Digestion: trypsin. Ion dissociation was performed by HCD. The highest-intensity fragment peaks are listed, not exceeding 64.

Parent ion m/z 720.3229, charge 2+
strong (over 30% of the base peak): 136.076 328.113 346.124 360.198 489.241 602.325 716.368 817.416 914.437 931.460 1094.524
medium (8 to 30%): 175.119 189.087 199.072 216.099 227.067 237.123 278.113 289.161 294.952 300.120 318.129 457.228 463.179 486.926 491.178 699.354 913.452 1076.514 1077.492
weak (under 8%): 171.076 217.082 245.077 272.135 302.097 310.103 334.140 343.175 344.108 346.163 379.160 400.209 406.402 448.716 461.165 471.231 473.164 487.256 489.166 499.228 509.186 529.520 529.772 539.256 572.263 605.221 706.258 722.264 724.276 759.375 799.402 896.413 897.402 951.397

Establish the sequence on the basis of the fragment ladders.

Precursor m/z = 720.3229, charge = 2+, neutral mass = 1438.631 Da.

y series, reading in from the C-terminus, initial value water plus a proton (19.018):
y1 175.119: +156.101 = R
y2 289.161: +114.042 = N
y3 360.198: +71.037 = A
y4 489.241: +129.043 = E
y5 602.325: +113.084 = L/I
y6 716.368: +114.043 = N
y7 817.416: +101.048 = T
y8 931.460: +114.044 = N
y9 1094.524: +163.064 = Y
End of the y ladder to MH+: 345.11 = a gap that this step does not resolve

Starting from a proton (1.007), the b series reads from the N-terminus:
b2 245.077: +244.070 = a gap that may be D + E, or M(+15.99) + P (this step gives no order)
b3 346.124: +101.047 = T
b4 509.186: +163.062 = Y
b6 724.276: +215.090 = a gap that may be N + T, or Q + S (this step gives no order)
b8 951.397: +227.121 = a gap that may be A + R, or L/I + N, or Q + V (this step gives no order)

Putting the steps together: {244.070}TYNTNLEANR. This is not a full sequence. Each L may be isoleucine.

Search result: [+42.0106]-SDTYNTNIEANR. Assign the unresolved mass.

[+42.0106]-SD weighs 244.070, for the gap of 244.070.
The peptide's calculated mass is 1438.632 Da.

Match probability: 99%
Peak identities: 931.460 is y8, 489.241 is y4, 817.416 is y7, 328.113 is b3-H2O, 136.076 is immonium Y, 716.368 is y6, 914.437 is y8-NH3, 346.124 is b3, 360.198 is y3, 602.325 is y5, 1094.524 is y9, 913.452 is y8-H2O, 227.067 is b2-H2O, 491.178 is b4-H2O, 1077.492 is y9-NH3, 289.161 is y2, 175.119 is y1, 318.129 is a3, 216.099 is NT internal, 278.113 is YN internal, 457.228 is y8-H2O++, 1076.514 is y9-H2O, 724.276 is b6, 799.402 is y7-H2O, 245.077 is b2, 379.160 is TYN internal, 539.256 is y9-NH3++, 509.186 is b4, 951.397 is b8, 471.231 is y4-H2O, 400.209 is y7-H2O++, 217.082 is a2, 605.221 is b5-H2O, 272.135 is y2-NH3, 343.175 is y3-NH3